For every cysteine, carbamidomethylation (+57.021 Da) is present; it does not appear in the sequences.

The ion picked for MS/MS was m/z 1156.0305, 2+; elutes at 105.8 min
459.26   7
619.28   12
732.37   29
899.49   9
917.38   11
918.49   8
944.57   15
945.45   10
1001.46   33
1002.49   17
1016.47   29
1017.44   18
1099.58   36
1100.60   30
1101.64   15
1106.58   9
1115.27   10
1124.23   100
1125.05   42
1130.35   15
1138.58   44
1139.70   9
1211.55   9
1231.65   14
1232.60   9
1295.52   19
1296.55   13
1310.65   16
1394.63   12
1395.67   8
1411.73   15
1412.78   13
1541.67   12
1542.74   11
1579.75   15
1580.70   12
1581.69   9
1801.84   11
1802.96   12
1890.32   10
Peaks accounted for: y5 = 459.26, y6 +C = 619.28, y7 +I = 732.37, y9 +PD = 944.57, y10 +G = 1001.46, y12 +M[+15.9949]F = 1295.52, y13 +V = 1394.63, y14 +F = 1541.67, y16 +PY = 1801.84, y20++ = 1099.58, b8 = 917.38, b9 +V = 1016.47, b11 +M[+15.9949]F = 1310.65, b14 +GPD = 1579.75, b8-H2O = 899.49, b8 13C = 918.49, y9 13C = 945.45, y10 13C = 1002.49, b9 13C = 1017.44, y12 13C = 1296.55, y13 13C = 1395.67, y14 13C = 1542.74, b14 13C = 1580.70, y16 13C = 1802.96
Top hit: LHGDSPYFVM[+15.9949]FGPDICGPGTK
Certainty: almost certain
Next best: nothing close
Error: +0.7 ppm; Matched intensity: 51%; Bonds covered: 10 of 20; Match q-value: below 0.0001; Observed mass: 2310.046 Da; Residues the ladder does not order: H2-S5, P6-Y7, M10-F11, P13-D14, G17-K21

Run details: Species of origin: Magallana gigas. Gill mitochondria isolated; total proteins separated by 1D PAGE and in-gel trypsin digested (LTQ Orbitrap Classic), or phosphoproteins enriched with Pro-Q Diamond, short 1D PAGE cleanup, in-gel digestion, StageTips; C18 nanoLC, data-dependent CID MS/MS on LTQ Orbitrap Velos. Sample details: material: gill mitochondria; extract: phosphoprotein-enriched mitochondrial proteins. Digestion was done with trypsin. Fragmentation: CID. MS2 resolution: low (0.5 m/z tolerance).